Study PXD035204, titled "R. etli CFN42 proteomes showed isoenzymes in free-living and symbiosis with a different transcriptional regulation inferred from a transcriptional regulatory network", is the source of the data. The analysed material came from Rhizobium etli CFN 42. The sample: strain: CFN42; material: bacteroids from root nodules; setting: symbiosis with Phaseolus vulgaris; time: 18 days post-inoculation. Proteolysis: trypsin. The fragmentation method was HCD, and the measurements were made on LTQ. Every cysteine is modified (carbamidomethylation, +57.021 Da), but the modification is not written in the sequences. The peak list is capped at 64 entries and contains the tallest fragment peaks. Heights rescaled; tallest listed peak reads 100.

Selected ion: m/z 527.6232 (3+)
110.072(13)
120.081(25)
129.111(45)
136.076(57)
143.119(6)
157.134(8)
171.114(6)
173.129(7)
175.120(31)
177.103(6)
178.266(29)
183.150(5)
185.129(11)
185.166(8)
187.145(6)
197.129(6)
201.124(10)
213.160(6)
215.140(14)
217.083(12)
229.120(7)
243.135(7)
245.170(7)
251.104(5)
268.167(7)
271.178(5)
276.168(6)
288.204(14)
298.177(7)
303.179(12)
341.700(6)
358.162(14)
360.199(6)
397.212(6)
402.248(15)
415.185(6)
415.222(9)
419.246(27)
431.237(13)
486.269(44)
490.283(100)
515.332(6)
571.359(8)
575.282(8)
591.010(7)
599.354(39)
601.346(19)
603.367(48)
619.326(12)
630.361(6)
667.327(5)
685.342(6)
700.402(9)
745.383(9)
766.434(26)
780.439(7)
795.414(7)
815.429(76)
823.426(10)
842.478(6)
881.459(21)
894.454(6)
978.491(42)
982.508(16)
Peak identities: Imm-Y (136.08); int LA-CO (157.13); y(1) (175.12); int LA (185.13); int TL-CO (187.15); int TL-H2O (197.13); int TL (215.14); int DT (217.08); y(2)-NH3 (271.18); y(2) (288.20); b(6)-H2O++ (341.70); y(3) (419.25); b(4) (486.27); y(4) (490.28); a(5) (571.36); b(5) (599.35); y(5) (603.37); b(6) (700.40); y(6) (766.43); b(7) (815.43); y(7) (881.46); b(8) (978.49); y(8) (982.51)
Best hit: RDTLITDYLAMLR [99%]
PTMs: none
Calculated mass: 1579.8392 Da
Precursor error: +5.4 ppm
Intensity explained: 61%
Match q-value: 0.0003